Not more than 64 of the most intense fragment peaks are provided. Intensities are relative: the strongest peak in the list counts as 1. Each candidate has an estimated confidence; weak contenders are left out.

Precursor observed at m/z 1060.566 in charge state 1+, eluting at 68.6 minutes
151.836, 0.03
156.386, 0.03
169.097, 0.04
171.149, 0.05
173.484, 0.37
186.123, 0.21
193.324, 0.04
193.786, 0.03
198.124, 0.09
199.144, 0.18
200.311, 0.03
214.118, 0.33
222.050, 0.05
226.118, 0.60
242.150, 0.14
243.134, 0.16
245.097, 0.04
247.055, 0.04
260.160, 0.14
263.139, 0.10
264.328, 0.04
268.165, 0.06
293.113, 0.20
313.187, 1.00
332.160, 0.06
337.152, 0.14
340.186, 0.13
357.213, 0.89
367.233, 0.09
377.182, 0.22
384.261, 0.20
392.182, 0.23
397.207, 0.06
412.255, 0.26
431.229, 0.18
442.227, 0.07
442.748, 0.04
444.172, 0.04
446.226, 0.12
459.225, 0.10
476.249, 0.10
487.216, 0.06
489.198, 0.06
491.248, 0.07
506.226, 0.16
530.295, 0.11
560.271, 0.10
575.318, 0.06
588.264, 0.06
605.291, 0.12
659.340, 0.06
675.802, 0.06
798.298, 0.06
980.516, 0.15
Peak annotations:
m/z 171.15: a2
m/z 199.14: b2
m/z 242.15: y2-18
m/z 260.16: y2
m/z 313.19: b3
m/z 357.21: y3
m/z 377.18: internal NVY
m/z 384.26: a4
m/z 392.18: internal VYE
m/z 412.26: b4
m/z 476.25: internal VNVY
m/z 506.23: internal NVYE
m/z 575.32: b5
What it could be:
* VVNVYEPQL (almost certain)
Modified residues: none; Elemental formula: C49H77N11O15; Intensity explained: 45%; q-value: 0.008; Protein match: UDP-N-acetylhexosamine pyrophosphorylase (UAP1, Q16222); Position in protein: 341-349; Organism: Homo sapiens

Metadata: Source species: Homo sapiens. Conditions of this sample: run type: fraction series; strain: SK-N-MC expressing HLA-A*02:01; material: cells; health: Ewing sarcoma; treatment: untreated; extract: HLA class I peptides (bb7.2 immunoprecipitation); fraction: 9. The workflow contained no protease digestion step. Instrument: Orbitrap Fusion.